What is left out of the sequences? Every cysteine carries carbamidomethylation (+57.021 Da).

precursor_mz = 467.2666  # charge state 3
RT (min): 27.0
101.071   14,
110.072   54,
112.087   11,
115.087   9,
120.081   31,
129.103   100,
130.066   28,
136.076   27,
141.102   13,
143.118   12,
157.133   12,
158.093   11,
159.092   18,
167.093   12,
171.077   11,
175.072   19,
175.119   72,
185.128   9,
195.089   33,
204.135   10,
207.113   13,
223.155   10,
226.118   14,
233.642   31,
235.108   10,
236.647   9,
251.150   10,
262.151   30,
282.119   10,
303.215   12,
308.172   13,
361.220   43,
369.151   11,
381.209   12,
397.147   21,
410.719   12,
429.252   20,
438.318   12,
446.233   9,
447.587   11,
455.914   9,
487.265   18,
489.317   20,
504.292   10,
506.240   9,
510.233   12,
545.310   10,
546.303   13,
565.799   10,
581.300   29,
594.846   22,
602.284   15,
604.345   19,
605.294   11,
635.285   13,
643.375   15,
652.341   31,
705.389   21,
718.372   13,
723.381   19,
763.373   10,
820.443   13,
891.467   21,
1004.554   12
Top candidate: NPVRIPAADYKR
Chance of being right: 99%
Modified residues: none
Monoisotopic mass: 1398.7732 Da
Error: +3.4 ppm
Explained intensity: 28%
Backbone bonds with an ion: 10 of 11
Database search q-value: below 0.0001
Precursor neutral mass: 1398.778 Da
Order not fixed by the main ion series: R4-I5
Peak identities:
112.09: R-NH3 immonium
136.08: Y immonium
158.09: y1-NH3
175.12: y1
233.64: y3²⁺
303.22: y2
410.72: y7²⁺
429.25: y11³⁺
545.31: y9²⁺
581.30: y4
594.85: y10²⁺
643.38: y11²⁺
652.34: y5
723.38: y6
820.44: y7

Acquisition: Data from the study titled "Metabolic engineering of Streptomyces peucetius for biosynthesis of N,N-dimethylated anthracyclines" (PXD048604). Organism(s): Streptomyces peucetius subsp. caesius. Cleaved with trypsin. Instrument: Q Exactive HF (fragmentation by HCD).